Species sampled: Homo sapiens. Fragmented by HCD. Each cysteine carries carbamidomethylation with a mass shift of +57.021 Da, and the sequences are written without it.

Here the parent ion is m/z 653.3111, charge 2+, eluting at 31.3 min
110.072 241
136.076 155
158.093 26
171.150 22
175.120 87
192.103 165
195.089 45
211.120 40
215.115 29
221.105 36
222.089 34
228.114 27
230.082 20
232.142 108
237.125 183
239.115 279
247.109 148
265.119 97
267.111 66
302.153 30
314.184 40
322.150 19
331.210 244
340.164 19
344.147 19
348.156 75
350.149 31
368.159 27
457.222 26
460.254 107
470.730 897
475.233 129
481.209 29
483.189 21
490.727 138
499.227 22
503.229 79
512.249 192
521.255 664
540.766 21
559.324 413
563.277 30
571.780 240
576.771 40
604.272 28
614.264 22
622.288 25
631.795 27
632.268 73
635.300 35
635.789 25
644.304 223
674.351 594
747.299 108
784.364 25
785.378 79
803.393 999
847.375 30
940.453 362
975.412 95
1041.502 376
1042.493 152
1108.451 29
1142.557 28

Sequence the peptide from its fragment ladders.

The neutral mass calculated from the precursor m/z 653.3111 and charge 2+ is 1304.608 Da.

y-ion ladder, read starting at the C-terminus, from H2O plus a proton (19.018):
y1 175.120: +156.102 = R
y2 232.142: +57.022 = G
y3 331.210: +99.068 = V
y4 460.254: +129.044 = E
y5 559.324: +99.070 = V
y6 674.351: +115.027 = D
y7 803.393: +129.042 = E
y8 940.453: +137.060 = H
y9 1041.502: +101.049 = T
y10 1142.557: +101.055 = T
Taking the last y ion from MH+ leaves 163.06 = Y

b ladder as read from the N-terminus, with a proton (1.007) as the base:
b2 265.119: +264.112 = perhaps T + Y (order unknown)
b4 503.229: +238.110 = perhaps H + T (order unknown)
b5 632.268: +129.039 = E
b6 747.299: +115.031 = D
b8 975.412: +228.113 = perhaps D + L/I, or E + V, or M + P (order unknown)
Subtract the last b ion from the whole peptide (MH+, less water): 312.19 = tentatively R + R

The match is YTTHEDVEVGR (calculated mass 1304.600 Da).

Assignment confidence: secure, 99%
Fragment assignments:
mz,ion
175.12,y1
232.14,y2
331.21,y3
460.25,y4
559.32,y5
674.35,y6
803.39,y7
940.45,y8
470.73,y8++
1041.50,y9
521.26,y9++
1142.56,y10
571.78,y10++
265.12,b2
503.23,b4
632.27,b5
747.30,b6
975.41,b8
158.09,y1-NH3
215.12,y2-NH3
314.18,y3-NH3
785.38,y7-H2O
512.25,y9-H2O++
247.11,b2-H2O
348.16,b3-H2O
614.26,b5-H2O
237.13,a2
475.23,a4
604.27,a5
644.30,prec-H2O++
211.12,internal-TH-CO
221.11,internal-TH-H2O
239.12,internal-TH
267.11,internal-HE
322.15,internal-TTH-H2O
340.16,internal-TTH
344.15,internal-EDV
350.15,internal-THE-H2O
368.16,internal-THE
481.21,internal-HEDV
483.19,internal-THED
110.07,H immonium
136.08,Y immonium